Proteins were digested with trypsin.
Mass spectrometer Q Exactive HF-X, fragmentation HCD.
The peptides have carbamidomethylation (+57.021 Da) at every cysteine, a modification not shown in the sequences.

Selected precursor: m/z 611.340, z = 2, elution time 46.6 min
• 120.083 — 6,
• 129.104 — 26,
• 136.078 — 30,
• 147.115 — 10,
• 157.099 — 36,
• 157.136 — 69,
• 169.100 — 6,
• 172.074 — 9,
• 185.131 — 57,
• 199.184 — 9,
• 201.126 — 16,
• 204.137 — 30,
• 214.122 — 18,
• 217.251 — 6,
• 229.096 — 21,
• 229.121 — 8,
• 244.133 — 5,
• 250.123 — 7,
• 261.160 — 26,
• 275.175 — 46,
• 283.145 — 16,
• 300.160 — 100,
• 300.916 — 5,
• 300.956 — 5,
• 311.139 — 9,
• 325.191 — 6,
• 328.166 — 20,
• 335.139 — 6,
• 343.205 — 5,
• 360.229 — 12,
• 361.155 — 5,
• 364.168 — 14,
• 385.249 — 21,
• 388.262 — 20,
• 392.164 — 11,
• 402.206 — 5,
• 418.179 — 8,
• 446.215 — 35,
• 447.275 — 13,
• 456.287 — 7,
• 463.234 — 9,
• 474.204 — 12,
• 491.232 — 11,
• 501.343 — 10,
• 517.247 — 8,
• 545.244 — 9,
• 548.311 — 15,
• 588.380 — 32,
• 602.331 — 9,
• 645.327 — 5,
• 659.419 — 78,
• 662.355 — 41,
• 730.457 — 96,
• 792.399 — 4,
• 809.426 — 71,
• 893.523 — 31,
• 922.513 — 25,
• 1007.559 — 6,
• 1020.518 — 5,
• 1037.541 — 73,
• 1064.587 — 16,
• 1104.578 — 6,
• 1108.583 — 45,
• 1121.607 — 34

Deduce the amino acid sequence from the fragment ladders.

The precursor at m/z 611.340, charge 2+, has a neutral mass of 1220.665 Da.

Stepping through the y ions from the C-terminus, beginning from water plus a proton (19.018):
y1 147.115: +128.097 = K
y2 261.160: +114.045 = N
y3 360.229: +99.069 = V
y5 548.311: +188.082 = possibly S + T
y6 662.355: +114.044 = N
y7 809.426: +147.071 = F
y8 922.513: +113.087 = L/I
y9 1037.541: +115.028 = D
y10 1108.583: +71.042 = A
The whole peptide (MH+) lies 113.09 above the last y ion, matching L/I

Starting from a proton (1.007), the b series reads from the N-terminus:
b2 185.131: +184.124 = possibly A + L/I
b3 300.160: +115.029 = D

Reading, N- to C-terminus: LADLFN<188.082>VNK (unresolved stretches are given as masses). Any L could be I.

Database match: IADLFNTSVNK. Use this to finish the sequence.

Gap 188.082 -> TS (188.080)
The peptide's calculated mass is 1220.640 Da.

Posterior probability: 90%
Peak assignments:
ion	m/z
y1	147.115
y2	261.160
y3	360.229
y5	548.311
y6	662.355
y7	809.426
y8	922.513
y9	1037.541
y10	1108.583
b2	185.131
b3	300.160
y1-18	129.104
y2-17	244.133
y3-17	343.205
y6-17	645.327
y7-17	792.399
y9-17	1020.518
a2	157.136
parent-18^2	602.331
internal DL-28	201.126
internal DL	229.121
internal NTSV	402.206
immonium F	120.083
Probably co-isolated: VGGNYAASLLAGK/2 at m/z 610.84, with b2 157.099, y2 204.137, b3 214.122, y3 275.175, b4 328.166, y4 388.262, b5 491.232, y6 588.380, y7 659.419, y8 730.457, y9 893.523, y11 1064.587, y12 1121.607